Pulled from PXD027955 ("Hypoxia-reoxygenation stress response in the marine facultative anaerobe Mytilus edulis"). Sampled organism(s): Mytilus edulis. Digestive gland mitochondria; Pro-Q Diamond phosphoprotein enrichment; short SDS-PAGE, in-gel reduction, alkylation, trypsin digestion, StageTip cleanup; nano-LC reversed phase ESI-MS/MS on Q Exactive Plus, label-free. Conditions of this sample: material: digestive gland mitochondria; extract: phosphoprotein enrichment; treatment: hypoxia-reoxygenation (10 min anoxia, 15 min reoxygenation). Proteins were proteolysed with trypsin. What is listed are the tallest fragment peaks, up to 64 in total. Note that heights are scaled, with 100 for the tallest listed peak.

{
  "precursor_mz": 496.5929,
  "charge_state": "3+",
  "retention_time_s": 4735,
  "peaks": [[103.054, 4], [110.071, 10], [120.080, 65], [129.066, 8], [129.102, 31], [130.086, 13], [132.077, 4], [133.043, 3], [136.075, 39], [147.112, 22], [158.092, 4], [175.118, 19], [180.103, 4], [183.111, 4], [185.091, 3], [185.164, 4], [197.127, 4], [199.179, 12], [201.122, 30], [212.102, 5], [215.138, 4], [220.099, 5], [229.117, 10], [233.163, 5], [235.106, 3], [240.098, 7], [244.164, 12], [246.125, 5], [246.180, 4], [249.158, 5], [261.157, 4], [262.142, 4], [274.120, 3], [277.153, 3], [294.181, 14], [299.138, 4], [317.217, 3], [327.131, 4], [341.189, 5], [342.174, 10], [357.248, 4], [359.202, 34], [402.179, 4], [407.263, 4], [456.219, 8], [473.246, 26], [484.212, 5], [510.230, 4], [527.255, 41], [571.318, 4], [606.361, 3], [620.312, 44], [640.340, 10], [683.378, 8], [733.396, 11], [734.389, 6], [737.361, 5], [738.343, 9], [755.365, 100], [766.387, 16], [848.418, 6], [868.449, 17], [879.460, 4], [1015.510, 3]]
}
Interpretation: RPSADLDIFNPSR, probability 99%
Calculated mass: 1486.7528 Da | Precursor mass error: +2.7 ppm | Share of listed intensity explained: 62% | Cleavages seen: 8 of 12 | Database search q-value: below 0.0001 | Measured neutral mass: 1486.757 Da
Fragment ions:
175.118	y1
359.202	y3
180.103	y3++
473.246	y4
620.312	y5
733.396	y6
848.418	y7
341.189	b3
527.255	b5
640.340	b6
755.365	b7
868.449	b8
1015.510	b9
158.092	y1-NH3
342.174	y3-NH3
456.219	y4-NH3
510.230	b5-NH3
737.361	b7-H2O
738.343	b7-NH3
185.091	internal PS
201.122	internal DL-CO
212.102	internal NP
229.117	internal DL
233.163	internal IF-CO
261.157	internal IF
120.080	Imm-F